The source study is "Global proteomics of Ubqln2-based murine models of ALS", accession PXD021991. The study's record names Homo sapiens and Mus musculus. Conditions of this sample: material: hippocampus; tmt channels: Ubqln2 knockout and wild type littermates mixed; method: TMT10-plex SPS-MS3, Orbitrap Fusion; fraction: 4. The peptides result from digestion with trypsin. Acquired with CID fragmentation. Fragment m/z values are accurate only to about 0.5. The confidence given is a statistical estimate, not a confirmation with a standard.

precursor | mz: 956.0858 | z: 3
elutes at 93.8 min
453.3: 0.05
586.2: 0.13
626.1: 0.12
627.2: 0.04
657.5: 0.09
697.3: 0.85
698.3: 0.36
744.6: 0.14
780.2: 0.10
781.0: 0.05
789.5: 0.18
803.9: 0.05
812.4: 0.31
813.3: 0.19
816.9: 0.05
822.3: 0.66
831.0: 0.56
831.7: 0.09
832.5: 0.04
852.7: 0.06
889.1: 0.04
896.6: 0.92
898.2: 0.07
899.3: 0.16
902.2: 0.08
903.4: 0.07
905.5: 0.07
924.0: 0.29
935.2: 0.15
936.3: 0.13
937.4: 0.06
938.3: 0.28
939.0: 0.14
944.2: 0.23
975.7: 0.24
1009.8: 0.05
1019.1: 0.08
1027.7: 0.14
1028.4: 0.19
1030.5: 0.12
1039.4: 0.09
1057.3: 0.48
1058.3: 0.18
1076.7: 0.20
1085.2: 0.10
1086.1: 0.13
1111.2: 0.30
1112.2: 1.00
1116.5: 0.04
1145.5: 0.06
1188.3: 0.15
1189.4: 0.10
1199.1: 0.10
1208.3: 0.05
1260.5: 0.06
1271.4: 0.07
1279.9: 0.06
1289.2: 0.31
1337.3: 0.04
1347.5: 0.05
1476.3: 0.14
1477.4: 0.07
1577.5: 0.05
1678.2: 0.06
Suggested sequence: [TMT6plex]-AGEVASSAQDDSETTMTGSDPFYDR
Est. probability: 99%
PTMs: a TMT 6/10/11-plex tag on the N-terminus; Formula: C115[13C]4H181N30[15N]O49S; Explained intensity: 58%; Protein's organism: Mus musculus; Precursor neutral mass: 2865.236 Da; Order not fixed by the main ion series: A1-V4, A5-A8, T17-G18, P21-F22, Y23-R25
Fragment annotation: {"y3": 453.3, "b4": 586.2, "y5": 697.3, "y5 13C": 698.3, "b14-H2O++": 780.2, "b14++": 789.5, "y14++": 803.9, "y6": 812.4, "b15-H2O++": 831.0, "b16-H2O++": 896.6, "y7": 899.3, "b8": 902.2, "b16++": 905.5, "y8-H2O": 938.3, "b19-H2O++": 1019.1, "b19++": 1028.4, "b9": 1030.5, "y9-H2O": 1039.4, "y9": 1057.3, "y9 13C": 1058.3, "b20-H2O++": 1076.7, "b20++": 1085.2, "b10": 1145.5, "y10": 1188.3, "y10 13C": 1189.4, "b11": 1260.5, "y11-H2O": 1271.4, "b23-H2O++": 1279.9, "b23++ or y11": 1289.2, "b12": 1347.5, "b13": 1476.3, "b13 13C": 1477.4, "b14": 1577.5}